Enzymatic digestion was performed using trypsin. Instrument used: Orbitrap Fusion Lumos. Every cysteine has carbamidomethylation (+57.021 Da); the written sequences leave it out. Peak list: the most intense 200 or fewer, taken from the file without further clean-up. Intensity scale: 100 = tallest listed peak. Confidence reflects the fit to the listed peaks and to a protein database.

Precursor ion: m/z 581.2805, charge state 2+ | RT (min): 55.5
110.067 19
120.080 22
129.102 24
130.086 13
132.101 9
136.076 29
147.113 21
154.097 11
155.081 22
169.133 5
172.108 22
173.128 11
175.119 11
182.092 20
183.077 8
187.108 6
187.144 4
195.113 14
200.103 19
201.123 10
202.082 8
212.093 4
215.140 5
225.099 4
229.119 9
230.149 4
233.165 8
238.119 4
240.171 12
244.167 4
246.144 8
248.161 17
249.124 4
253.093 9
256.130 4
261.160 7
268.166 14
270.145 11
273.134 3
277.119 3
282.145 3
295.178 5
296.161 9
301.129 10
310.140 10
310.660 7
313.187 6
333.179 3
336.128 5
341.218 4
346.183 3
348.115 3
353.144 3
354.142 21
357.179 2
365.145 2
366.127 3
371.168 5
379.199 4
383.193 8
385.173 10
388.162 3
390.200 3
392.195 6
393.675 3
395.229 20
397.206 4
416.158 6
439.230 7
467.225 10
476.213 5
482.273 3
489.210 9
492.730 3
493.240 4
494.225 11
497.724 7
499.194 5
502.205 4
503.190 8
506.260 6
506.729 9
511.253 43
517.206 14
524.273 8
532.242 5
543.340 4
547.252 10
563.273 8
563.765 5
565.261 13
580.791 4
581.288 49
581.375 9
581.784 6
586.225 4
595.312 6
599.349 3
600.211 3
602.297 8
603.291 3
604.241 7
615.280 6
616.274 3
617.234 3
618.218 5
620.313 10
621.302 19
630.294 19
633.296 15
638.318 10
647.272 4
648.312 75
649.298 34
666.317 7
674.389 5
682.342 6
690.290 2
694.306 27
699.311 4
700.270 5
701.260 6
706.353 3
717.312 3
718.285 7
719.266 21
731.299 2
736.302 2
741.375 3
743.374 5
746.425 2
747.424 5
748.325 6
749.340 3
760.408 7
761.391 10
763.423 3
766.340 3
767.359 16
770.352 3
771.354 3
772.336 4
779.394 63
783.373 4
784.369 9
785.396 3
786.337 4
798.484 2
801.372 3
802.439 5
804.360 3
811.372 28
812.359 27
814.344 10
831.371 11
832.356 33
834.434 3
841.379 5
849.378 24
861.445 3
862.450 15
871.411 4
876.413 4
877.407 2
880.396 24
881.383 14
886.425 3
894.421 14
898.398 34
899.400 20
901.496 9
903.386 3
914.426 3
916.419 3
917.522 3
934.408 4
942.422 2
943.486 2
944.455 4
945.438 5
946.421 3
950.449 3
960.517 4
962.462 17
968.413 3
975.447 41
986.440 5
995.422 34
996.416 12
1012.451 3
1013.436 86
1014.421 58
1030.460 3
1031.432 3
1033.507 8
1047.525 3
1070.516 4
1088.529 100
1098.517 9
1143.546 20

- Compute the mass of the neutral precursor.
  It is 1160.546 Da, since (m/z − 1.00728) × 2 gives that value.

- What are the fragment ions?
  132.101 y1, 246.144 y2, 333.179 y3, 633.296 y5, 748.325 y6, 849.378 y7, 962.462 y8, 1033.507 y9, 200.103 b2, 313.187 b3, 666.317 b6, 916.419 b8, 1030.460 b9, 229.119 y2-NH3, 615.280 y5-H2O, 616.274 y5-NH3, 731.299 y6-NH3, 831.371 y7-H2O, 832.356 y7-NH3, 944.455 y8-H2O, 945.438 y8-NH3, 182.092 b2-H2O, 183.077 b2-NH3, 295.178 b3-H2O, 296.161 b3-NH3, 397.206 b4-NH3, 511.253 b5-H2O, 648.312 b6-H2O, 649.298 b6-NH3, 811.372 b7-H2O, 812.359 b7-NH3, 898.398 b8-H2O, 1012.451 b9-H2O, 1013.436 b9-NH3, 506.729 b9-H2O(2+), 172.108 a2, 336.128 int(TDH-H2O), 354.142 int(TDH), 365.145 int(YSN), 388.162 int(HYS), 416.158 int(DHY), 467.225 int(LTDH), 502.205 int(HYSN), 503.190 int(DHYS), 517.206 int(TDHY), 136.076 imm Y, 899.400 b8-H2O+i

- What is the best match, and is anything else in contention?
  1. QALTDHYSNL, probability 99%